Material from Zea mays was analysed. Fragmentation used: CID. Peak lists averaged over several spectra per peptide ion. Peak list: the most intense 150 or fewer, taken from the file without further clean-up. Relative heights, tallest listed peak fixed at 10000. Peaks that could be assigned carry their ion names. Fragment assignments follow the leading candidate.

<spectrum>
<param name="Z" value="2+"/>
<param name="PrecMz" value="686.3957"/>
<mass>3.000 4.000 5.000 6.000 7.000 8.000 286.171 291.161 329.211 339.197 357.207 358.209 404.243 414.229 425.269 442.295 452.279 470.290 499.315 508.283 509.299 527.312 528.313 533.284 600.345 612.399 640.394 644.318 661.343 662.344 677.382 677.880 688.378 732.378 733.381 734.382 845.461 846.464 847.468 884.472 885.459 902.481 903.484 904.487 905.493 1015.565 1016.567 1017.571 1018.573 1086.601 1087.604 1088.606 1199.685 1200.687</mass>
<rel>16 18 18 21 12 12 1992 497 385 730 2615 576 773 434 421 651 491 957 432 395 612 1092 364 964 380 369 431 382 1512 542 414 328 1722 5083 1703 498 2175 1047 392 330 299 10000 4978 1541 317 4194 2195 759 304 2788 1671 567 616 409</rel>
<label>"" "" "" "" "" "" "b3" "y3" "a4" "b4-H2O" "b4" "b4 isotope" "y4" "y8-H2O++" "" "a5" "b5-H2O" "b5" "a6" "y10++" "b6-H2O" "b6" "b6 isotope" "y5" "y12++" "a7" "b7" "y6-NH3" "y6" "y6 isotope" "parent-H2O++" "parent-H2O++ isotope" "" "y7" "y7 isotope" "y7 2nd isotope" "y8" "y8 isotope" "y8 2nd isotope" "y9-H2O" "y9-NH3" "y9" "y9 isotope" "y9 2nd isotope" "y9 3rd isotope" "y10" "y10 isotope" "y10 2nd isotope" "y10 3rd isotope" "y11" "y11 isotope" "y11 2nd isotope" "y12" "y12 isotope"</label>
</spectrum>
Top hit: TALALGIAQELGSK [very strong]
Mods: none | Molecular formula: C60H106N16O20 | Calculated monoisotopic mass: 1370.7769 Da | Stretches of unproven order: T1-A2, G12-K14